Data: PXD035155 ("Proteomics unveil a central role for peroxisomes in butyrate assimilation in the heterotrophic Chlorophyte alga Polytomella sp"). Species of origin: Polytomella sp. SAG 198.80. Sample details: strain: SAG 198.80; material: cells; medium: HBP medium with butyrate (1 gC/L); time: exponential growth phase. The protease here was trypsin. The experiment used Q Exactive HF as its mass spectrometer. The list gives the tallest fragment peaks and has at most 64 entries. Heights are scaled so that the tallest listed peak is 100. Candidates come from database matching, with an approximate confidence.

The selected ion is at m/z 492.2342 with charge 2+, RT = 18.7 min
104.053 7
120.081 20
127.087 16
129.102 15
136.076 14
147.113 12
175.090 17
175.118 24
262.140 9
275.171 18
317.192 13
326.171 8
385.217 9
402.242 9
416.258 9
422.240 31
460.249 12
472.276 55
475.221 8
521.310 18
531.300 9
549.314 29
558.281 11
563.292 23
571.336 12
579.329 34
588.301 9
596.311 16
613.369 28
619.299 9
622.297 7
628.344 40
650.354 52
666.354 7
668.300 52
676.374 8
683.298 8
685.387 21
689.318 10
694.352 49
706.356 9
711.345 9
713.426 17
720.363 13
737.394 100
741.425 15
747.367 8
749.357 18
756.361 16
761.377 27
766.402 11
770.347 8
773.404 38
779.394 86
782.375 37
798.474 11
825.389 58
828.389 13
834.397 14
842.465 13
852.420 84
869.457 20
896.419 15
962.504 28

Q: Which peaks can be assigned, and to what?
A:
- y1 +R, 175.118
- y3 +LN, 402.242
- y4 +F, 549.314
- y5 +T, 650.354
- y6 +S, 737.394
- y7 +D, 852.420
- y3-NH3, 385.217
- y4-H2O, 531.300
- y6-NH3, 720.363
- y7-H2O, 834.397
- immonium M, 104.053
- immonium F, 120.081

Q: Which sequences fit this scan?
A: {"MDSTFLNR": 0.99}

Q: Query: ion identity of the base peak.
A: Peak at m/z 737.394, assigned y6: the last 6 residues (STFLNR), charge 1+.